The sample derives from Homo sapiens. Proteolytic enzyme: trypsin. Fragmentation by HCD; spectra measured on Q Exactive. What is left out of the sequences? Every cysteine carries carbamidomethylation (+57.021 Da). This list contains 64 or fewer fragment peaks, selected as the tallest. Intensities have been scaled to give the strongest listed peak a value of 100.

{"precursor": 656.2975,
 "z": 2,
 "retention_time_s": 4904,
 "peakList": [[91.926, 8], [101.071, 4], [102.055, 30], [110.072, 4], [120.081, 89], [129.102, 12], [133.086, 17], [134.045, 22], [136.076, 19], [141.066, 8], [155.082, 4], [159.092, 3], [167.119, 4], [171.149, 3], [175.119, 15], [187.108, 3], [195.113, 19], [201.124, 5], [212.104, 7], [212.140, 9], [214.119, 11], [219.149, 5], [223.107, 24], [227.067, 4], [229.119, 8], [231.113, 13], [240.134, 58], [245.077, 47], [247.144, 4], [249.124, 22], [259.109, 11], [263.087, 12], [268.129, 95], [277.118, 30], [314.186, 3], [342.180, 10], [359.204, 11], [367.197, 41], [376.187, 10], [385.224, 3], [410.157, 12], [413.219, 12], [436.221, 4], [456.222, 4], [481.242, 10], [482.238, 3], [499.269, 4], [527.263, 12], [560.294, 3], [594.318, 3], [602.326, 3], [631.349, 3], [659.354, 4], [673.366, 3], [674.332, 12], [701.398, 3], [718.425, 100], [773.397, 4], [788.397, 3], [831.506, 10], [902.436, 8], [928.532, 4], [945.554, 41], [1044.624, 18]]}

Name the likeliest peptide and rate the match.
GGPPFAFVEFED
ID confidence: confident, 99%
Other possibilities: none

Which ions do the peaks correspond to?
- 120.08: immonium F
- 245.08: y2-H2O
- 102.06: immonium E
- 134.05: y1
- 413.22: PPFA internal
- 674.33: b7
- 263.09: y2
- 527.26: b6
- 410.16: y3
- 376.19: FVE internal
- 342.18: PPF internal
- 902.44: b9
- 212.10: b3
- 773.40: b8
- 499.27: a6
- 456.22: b5
- 659.35: PPFAFV internal

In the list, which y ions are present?
y1, y2 and y3.

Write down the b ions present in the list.
b3, b5, b6, b7, b8 and b9.

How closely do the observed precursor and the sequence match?
The error is -1.1 ppm, given a calculated m/z of 656.2982.